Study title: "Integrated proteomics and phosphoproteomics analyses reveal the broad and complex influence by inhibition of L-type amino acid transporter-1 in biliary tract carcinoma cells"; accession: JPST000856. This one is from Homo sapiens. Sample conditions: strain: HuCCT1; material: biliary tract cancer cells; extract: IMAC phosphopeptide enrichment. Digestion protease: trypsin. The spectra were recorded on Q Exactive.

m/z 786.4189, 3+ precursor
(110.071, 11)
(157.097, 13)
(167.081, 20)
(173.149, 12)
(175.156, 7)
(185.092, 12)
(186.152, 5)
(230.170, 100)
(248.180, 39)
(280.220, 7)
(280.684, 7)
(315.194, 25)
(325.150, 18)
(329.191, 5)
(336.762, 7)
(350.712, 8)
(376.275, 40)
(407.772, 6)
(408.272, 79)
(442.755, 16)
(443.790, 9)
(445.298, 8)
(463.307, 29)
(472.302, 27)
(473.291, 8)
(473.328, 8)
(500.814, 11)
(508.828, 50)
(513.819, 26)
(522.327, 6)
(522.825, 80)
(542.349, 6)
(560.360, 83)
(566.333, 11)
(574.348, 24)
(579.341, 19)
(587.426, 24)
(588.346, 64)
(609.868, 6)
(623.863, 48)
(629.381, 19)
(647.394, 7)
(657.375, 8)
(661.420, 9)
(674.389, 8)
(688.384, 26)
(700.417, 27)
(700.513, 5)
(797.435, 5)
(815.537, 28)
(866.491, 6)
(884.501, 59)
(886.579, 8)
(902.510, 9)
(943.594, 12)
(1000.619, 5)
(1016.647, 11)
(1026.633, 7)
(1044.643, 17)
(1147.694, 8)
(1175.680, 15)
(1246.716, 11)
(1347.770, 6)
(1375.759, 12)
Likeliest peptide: (+229.16)-K(+229.16)IDAGTMAEPSAS(+79.97)PSK(+229.16) (95%)
Modifications: a TMT 6/10/11-plex tag on the N-terminus, a TMT 6/10/11-plex tag on K1, phosphorylation on S13 and a TMT 6/10/11-plex tag on K16
Elemental formula: C90[13C]12H173N21[15N]3O34PS
Calculated monoisotopic mass: 2356.2318 Da
Explained intensity: 77%
Source protein: Uncharacterized protein C9orf40 (C9orf40, Q8IXQ3)
Stretches of unproven order: P10-S13
What each peak is:
376.275: y1
463.307: y2
560.360: y3
280.684: y3²⁺
587.426: b1
700.513: b2
815.537: b3
408.272: b3²⁺
886.579: b4
443.790: b4²⁺
943.594: b5
472.302: b5²⁺
1044.643: b6
522.825: b6²⁺
1175.680: b7
588.346: b7²⁺
1246.716: b8
623.863: b8²⁺
1375.759: b9
688.384: b9²⁺
445.298: y2-H2O
542.349: y3-H2O
629.381: y4-H3PO4
315.194: y4-H3PO4²⁺
700.417: y5-H3PO4
350.712: y5-H3PO4²⁺
884.501: y7-H3PO4
442.755: y7-H3PO4²⁺
1026.633: b6-H2O
513.819: b6-H2O²⁺
579.341: b7-H2O²⁺
1016.647: a6
1147.694: a7
1347.770: a9
157.097: int. PS-CO
167.081: int. PS-H2O
185.092: int. PS
230.170: whole tag